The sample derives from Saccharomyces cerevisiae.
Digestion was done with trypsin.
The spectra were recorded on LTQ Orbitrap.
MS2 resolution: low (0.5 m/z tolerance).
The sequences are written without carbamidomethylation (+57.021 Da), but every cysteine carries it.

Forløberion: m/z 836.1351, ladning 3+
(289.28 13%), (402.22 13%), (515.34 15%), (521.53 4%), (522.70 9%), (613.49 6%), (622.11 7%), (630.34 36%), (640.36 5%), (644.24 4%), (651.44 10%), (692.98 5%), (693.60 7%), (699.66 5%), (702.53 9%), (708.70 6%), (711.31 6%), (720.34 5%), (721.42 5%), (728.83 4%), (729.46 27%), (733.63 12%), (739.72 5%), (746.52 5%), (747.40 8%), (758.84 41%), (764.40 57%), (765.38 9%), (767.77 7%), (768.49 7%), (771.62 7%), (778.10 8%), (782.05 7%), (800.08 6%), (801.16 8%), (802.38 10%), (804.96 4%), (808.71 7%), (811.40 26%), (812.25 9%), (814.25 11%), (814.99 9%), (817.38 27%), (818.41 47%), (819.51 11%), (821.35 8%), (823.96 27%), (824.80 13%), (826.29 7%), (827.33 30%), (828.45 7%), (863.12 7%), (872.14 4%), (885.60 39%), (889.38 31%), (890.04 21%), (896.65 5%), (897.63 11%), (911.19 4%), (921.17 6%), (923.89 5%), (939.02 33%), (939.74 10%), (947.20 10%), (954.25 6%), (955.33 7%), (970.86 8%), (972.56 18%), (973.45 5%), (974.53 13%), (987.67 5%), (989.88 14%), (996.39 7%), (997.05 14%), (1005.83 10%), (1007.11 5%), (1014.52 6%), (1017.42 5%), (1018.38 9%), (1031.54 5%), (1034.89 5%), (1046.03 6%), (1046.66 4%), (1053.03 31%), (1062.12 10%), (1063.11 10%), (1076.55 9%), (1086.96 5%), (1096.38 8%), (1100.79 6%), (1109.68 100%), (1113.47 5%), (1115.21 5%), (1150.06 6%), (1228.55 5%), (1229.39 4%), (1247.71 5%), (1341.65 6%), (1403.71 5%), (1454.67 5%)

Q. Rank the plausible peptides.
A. IPAAAVQIPIGSESSLSGVVDLINR
Estimated confidence: 99%

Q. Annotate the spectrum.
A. y2 = 289.28 | y3 = 402.22 | y4 = 515.34 | y5 = 630.34 | b7 = 651.44 | b15-H2O²⁺ = 702.53 | y6 = 729.46 | b8-H2O = 746.52 | b16-H2O²⁺ = 758.84 | b8 = 764.40 | b8 isotope = 765.38 | b17-H2O²⁺ = 802.38 | b17²⁺ or y7-NH3 = 811.40 | y17²⁺ = 872.14 | y8 = 885.60 | b19²⁺ = 889.38 | b20²⁺ = 939.02 | y9 = 972.56 | y9 isotope = 973.45 | b10 = 974.53 | b11 = 1031.54 | b22²⁺ = 1053.03 | b23²⁺ = 1109.68 | b13 = 1247.71 | b15-H2O = 1403.71

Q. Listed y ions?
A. y2, y3, y4, y5, y6, y8, y9 and y17.

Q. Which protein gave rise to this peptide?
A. Elongation factor G, mitochondrial (MEF1, P25039), residues 224 to 248.